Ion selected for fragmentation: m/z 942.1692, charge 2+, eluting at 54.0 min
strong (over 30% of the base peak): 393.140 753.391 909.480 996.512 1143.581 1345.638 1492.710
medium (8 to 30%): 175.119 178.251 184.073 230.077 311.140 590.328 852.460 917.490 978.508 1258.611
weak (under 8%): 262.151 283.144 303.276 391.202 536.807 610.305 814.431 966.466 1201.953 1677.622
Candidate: unassigned
Neutral mass: 1882.324 Da

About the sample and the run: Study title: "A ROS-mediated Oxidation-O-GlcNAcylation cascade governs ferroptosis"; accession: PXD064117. The sample material stems from Homo sapiens. Sample details: material: gel band of OGT protein; extract: SDS-PAGE in-gel trypsin digest. For digestion, trypsin was used. The spectra come from Orbitrap Fusion Lumos, and fragmentation was by HCD.